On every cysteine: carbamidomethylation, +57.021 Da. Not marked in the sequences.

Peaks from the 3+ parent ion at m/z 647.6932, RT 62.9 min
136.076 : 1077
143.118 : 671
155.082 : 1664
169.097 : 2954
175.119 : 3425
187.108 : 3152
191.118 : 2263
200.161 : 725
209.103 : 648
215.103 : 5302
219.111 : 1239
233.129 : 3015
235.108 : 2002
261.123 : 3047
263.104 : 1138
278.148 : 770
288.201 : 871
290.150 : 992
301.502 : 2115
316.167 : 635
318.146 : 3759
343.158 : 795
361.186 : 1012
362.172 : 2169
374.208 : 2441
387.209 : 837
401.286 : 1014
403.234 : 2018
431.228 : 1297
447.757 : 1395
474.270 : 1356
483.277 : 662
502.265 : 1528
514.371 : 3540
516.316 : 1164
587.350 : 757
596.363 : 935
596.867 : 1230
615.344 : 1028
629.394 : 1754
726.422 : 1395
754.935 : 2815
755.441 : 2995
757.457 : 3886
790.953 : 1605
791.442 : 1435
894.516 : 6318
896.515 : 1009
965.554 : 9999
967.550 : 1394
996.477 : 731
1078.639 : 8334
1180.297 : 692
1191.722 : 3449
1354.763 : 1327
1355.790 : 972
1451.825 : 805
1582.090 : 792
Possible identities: {"VDFAGPYLLAHQDLLIR": "99%"}
Modifications: none; Formula: C91H141N23O24; Monoisotopic mass: 1940.0520 Da; Error: +3.0 ppm; Cleavages seen: 14 of 16; From protein: Glutamate ABC transporter substrate-binding protein (OGH68_27325, A0ABY6ICR7); Protein positions: 119-135; Organism: Streptomyces peucetius; Observed mass: 1940.058 Da; Residues the ladder does not order: V1-D2, P6-Y7
Annotated peaks: 175.119 -> y1, 288.201 -> y2, 401.286 -> y3, 514.371 -> y4, 629.394 -> y5, 757.457 -> y6, 894.516 -> y7, 447.757 -> y7²⁺, 965.554 -> y8, 483.277 -> y8²⁺, 1078.639 -> y9, 1191.722 -> y10, 596.363 -> y10²⁺, 1451.825 -> y12, 726.422 -> y12²⁺, 754.935 -> y13²⁺, 215.103 -> b2, 362.172 -> b3, 474.270 -> y8-H2O²⁺, 187.108 -> a2, 155.082 -> internal-GP, 191.118 -> internal-FA-CO, 209.103 -> internal-AH, 219.111 -> internal-FA, 233.129 -> internal-PY-CO, 235.108 -> internal-DF-CO, 261.123 -> internal-PY, 263.104 -> internal-DF, 318.146 -> internal-GPY, 374.208 -> internal-PYL, 431.228 -> internal-GPYL, 136.076 -> immonium Y, 596.867 -> y10²⁺ iso1, 755.441 -> y13²⁺ iso1

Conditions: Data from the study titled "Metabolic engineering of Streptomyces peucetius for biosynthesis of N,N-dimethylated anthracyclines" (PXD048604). Origin (species): Streptomyces peucetius subsp. caesius. Peptides were produced with trypsin as the protease. Spectra were recorded on Q Exactive HF using HCD fragmentation.